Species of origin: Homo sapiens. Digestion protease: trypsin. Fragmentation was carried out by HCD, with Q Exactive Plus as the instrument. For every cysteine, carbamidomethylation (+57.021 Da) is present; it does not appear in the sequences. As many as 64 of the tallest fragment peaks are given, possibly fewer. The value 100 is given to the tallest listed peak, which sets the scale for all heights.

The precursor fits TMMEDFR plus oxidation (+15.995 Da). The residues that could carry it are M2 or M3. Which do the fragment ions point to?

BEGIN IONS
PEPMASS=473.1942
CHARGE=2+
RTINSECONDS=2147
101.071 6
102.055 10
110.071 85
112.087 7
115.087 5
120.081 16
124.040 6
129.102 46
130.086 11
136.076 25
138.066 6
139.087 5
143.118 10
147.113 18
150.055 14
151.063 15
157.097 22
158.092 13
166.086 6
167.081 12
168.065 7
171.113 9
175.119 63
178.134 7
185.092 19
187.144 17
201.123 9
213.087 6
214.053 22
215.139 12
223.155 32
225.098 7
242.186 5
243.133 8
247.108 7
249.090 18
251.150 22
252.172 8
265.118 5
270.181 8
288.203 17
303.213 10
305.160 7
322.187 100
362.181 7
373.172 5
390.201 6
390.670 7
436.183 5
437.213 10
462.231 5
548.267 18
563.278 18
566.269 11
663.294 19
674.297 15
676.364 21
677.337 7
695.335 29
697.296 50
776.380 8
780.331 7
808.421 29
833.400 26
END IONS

Ion evidence (b2 at 249.090 and y5 at 697.296) fits M2, not M3. Site: M2. Peptide: TM(+15.99)MEDFR.

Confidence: 0.99
Fragment assignments:
mz,ion
102.055,immonium E
112.087,immonium R-17
120.081,immonium F
158.092,y1-17
175.119,y1
185.092,b2-64
249.090,b2
305.160,y2-17
322.187,y2
437.213,y3
697.296,y5
780.331,y6-64